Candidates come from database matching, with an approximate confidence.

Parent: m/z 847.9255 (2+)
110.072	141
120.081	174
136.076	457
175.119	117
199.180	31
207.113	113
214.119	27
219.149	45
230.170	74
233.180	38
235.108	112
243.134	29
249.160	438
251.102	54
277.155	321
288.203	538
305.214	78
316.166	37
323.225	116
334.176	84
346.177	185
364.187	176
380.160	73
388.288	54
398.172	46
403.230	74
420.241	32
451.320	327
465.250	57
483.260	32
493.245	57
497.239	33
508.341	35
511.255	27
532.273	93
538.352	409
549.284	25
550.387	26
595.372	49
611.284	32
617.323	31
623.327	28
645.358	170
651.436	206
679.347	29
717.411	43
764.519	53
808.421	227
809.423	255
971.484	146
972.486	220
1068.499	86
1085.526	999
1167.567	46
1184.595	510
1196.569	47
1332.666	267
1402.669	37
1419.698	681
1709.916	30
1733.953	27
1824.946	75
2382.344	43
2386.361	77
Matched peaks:
- Imm-F, 120.08
- Imm-Y, 136.08
- y1+, 175.12
- internal SF-CO, 207.11
- internal VN, 214.12
- internal SF, 235.11
- internal LE, 243.13
- a2+, 249.16
- internal YS, 251.10
- b2+, 277.16
- y2+, 288.20
- internal SFV-H2O, 316.17
- internal SFV, 334.18
- b3-H2O+, 346.18
- b3+, 364.19
- internal YSF-H2O, 380.16
- internal YSF, 398.17
- y3+, 403.23
- a4+, 483.26
- b4-H2O+, 493.25
- internal YSFV, 497.24
- b4+, 511.26
- y4+, 532.27
- y5+, 645.36
- y6+, 808.42
- y7+, 971.48
- y8-NH3+, 1068.50
- y8+, 1085.53
- y9-NH3+, 1167.57
- y9+, 1184.60
Best hit: LYSFVNYYLEDLR [almost certain]
Molecular formula: C81H115N17O23
Explained intensity: 60%
Bonds covered: 11 of 12
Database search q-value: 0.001
Protein match: Myomesin-1 (LOC103059929, A0A9F2WCQ1)
Protein positions: 79-91
Taxon: Python bivittatus
Precursor neutral mass: 1693.836 Da

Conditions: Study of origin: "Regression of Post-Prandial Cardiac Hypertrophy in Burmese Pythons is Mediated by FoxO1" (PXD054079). Material from Python bivittatus was analysed. Digest: trypsin. Source instrument: Q Exactive HF-X. Note that fragments of known charge are reported as if singly charged.